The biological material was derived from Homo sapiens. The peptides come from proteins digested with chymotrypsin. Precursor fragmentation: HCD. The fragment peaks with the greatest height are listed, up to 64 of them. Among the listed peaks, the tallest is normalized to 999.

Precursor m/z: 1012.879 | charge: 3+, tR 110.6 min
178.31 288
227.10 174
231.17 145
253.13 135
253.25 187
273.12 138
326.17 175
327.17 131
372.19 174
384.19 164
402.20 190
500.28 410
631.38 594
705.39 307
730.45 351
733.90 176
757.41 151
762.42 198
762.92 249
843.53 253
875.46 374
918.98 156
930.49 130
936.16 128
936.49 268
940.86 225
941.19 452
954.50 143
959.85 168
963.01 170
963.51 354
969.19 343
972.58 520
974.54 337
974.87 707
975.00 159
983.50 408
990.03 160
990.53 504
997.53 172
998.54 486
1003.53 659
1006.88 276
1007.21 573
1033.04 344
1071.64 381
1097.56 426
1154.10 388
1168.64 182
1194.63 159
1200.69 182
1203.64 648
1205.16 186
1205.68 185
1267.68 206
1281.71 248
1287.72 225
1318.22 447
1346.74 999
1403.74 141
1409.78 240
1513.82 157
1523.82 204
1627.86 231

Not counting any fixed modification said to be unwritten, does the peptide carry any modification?
Modifications to report: none.

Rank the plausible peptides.
DTKGPEIRTGILQGGPESEVELVKGSQVL (confidence 99%)

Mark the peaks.
  231.17 y2
  631.38 y6
  730.45 y7
  843.53 y8
  972.58 y9
  1071.64 y10
  1200.69 y11
  1287.72 y12
  1513.82 y14
  757.41 y14^2+
  1627.86 y16
  1318.22 y25^2+
  1346.74 y26^2+
  940.86 y27^3+
  974.54 y28^3+
  402.20 b4
  1168.64 b11
  1281.71 b12
  1409.78 b13
  705.39 b13^2+
  733.90 b14^2+
  1523.82 b15
  762.42 b15^2+
  875.46 b17^2+
  918.98 b18^2+
  983.50 b19^2+
  1033.04 b20^2+
  1097.56 b21^2+
  1154.10 b22^2+
  1203.64 b23^2+
  1267.68 b24^2+
  1403.74 b27^2+
  327.17 b3-H2O
  384.19 b4-H2O
  975.00 b19-NH3^2+
  1194.63 b23-H2O^2+
  1006.88 parent-H2O^3+
  1007.21 parent-NH3^3+
  227.10 int(PE)
  273.12 int(GSQ)
  372.19 int(GSQV)
  500.28 int(EIRT)
  762.92 b15^2+ M+1
  941.19 y27^3+ M+1
  974.87 y28^3+ M+1